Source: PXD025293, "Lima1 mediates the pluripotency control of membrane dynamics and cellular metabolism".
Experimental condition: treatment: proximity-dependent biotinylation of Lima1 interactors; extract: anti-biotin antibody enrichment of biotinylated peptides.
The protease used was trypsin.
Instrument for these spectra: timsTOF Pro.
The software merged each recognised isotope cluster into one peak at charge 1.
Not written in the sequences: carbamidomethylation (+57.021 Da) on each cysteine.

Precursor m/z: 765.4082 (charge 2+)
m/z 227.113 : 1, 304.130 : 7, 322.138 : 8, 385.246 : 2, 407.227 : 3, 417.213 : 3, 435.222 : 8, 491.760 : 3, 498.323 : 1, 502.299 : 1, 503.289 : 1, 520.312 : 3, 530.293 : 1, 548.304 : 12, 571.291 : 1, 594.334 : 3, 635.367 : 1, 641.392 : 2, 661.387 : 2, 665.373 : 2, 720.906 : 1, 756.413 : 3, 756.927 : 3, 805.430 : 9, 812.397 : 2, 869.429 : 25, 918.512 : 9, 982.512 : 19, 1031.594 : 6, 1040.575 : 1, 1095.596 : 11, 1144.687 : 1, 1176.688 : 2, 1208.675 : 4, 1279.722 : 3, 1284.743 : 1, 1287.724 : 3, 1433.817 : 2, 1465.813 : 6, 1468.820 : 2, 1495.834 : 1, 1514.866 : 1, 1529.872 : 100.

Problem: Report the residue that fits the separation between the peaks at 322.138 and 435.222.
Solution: The spacing comes out at 113.084. That corresponds to leucine or isoleucine (L/I), residue mass 113.084.

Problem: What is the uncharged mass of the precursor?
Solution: 1528.802 Da [(m/z − 1.00728) × 2].

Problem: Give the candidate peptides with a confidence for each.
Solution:
* YSALIIGM(ox)AYGAKR [high]

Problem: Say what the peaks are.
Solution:
594.334	y5
665.373	y6
812.397	y7
869.429	y8
982.512	y9
491.760	y9++
1095.596	y10
1208.675	y11
1279.722	y12
322.138	b3
435.222	b4
548.304	b5
661.387	b6
805.430	y8-CH4SO
918.512	y9-CH4SO
1031.594	y10-CH4SO
1144.687	y11-CH4SO
304.130	b3-H2O
417.213	b4-H2O
530.293	b5-H2O
407.227	a4
520.312	a5
756.413	prec-H2O++
385.246	internal SALI